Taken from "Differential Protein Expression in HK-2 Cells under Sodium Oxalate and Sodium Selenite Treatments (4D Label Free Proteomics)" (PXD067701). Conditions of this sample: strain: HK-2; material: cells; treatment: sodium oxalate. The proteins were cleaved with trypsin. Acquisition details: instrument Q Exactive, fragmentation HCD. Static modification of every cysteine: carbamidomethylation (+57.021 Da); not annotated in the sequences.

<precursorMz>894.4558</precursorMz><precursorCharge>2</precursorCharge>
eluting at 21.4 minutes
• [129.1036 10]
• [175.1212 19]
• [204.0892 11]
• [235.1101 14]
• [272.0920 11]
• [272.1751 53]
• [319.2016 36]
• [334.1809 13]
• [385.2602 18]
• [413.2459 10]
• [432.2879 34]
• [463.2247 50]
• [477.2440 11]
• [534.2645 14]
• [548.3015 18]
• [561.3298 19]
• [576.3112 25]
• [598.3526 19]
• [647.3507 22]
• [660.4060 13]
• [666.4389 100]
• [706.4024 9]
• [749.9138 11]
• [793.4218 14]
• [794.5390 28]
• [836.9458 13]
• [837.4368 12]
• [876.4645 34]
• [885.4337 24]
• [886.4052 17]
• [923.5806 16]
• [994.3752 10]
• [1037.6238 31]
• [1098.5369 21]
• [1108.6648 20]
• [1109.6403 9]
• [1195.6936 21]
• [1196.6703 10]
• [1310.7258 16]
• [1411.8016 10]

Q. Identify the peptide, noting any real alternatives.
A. DSSSTDSANEKPALIPR
Posterior probability: 0.99
Could also be: n/a

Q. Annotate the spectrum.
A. 666.44 y6 | 272.18 y2 | 1037.62 y9 | 794.54 y7 | 647.35 y12-17(2+) | 1195.69 y11 | 1108.66 y10 | 598.35 y11(2+) | 175.12 y1 | 385.26 y3 | 1310.73 y12 | 923.58 y8 | 793.42 y15(2+) | 836.95 y16(2+) | 749.91 y14(2+) | 272.09 b3-18 | 994.38 b10

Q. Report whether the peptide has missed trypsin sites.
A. It has none.

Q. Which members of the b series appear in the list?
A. b10.

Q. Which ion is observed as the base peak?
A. m/z 666.4389 = y6; the last 6 residues (PALIPR), charge 1+.

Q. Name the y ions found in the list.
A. y1, y2, y3, y6, y7, y8, y9, y10, y11, y12, y14, y15 and y16.